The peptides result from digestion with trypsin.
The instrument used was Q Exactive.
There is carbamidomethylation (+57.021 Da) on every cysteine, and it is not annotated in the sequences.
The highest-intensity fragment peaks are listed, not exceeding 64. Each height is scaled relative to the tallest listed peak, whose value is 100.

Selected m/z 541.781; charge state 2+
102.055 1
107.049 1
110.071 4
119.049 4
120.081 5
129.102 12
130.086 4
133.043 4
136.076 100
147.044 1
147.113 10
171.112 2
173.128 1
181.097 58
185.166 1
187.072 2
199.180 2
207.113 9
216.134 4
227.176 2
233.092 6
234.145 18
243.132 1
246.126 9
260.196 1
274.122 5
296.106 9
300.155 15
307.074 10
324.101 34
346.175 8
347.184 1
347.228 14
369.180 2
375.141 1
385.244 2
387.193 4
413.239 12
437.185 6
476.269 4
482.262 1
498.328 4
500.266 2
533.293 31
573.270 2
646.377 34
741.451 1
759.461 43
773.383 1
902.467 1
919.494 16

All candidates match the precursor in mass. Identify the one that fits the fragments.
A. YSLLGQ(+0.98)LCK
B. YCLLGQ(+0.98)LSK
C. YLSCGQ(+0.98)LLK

It's B: YCLLGQ(+0.98)LSK.

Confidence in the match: 99%
Matched peaks:
Y immonium	136.08
y7	759.46
y6	646.38
b2	324.10
y5	533.29
y2	234.15
y8	919.49
int LGQ(+0.98)	300.16
y3	347.23
int LLGQ(+0.98)	413.24
y1-H2O	129.10
y1	147.11
int CL-CO	246.13
a2	296.11
b3	437.19
int CL	274.12
y1-NH3	130.09
y4	476.27
y2-H2O	216.13
C(cam) immonium	133.04
int LL	227.18
int LG	171.11
int LL-CO	199.18
int GQ(+0.98)	187.07
y8-NH3	902.47
y7-H2O	741.45
int Q(+0.98)L	243.13